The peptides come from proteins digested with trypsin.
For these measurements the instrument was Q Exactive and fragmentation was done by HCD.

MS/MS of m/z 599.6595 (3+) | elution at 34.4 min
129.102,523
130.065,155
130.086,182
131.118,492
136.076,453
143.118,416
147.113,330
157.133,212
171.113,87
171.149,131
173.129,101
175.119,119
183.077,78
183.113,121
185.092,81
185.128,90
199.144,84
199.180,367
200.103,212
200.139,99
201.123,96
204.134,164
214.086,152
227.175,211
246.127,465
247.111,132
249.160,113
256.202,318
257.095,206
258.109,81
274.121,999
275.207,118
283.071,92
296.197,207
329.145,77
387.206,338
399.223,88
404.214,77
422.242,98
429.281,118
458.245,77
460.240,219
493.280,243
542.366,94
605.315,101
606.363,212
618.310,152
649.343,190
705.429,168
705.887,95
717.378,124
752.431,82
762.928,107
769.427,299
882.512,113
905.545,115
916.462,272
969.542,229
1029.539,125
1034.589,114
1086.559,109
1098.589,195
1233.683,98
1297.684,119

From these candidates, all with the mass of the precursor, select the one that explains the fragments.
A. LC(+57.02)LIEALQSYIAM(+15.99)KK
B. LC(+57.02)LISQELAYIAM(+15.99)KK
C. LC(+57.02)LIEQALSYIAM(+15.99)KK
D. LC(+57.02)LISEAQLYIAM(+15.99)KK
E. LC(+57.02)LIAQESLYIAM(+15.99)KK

Select E (LC(+57.02)LIAQESLYIAM(+15.99)KK). Matched b and y ions stand at 11 for A, 11 for B, 12 for C, 12 for D and 14 for E.

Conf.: 0.99
Ions assigned: 274.121 (b(2)+), 129.102 (y(1)-H2O+), 246.127 (a(2)+), 136.076 (immonium Y), 387.206 (b(3)+), 147.113 (y(1)+), 769.427 (y(6)+), 493.280 (y(4)+), 969.542 (y(8)+), 606.363 (y(5)+), 1098.589 (y(9)+), 649.343 (y(11)++), 130.086 (y(1)-NH3+), 705.429 (y(6)-CH4SO+), 1297.684 (y(11)+), 275.207 (y(2)+), 429.281 (y(4)-CH4SO+), 905.545 (y(8)-CH4SO+), 1034.589 (y(9)-CH4SO+), 882.512 (y(7)+), 605.315 (y(10)-NH3++), 422.242 (y(3)+), 1233.683 (y(11)-CH4SO+), 705.887 (y(12)++), 542.366 (y(5)-CH4SO+), 458.245 (internal C(+57.02)LIA), 329.145 (internal AQE)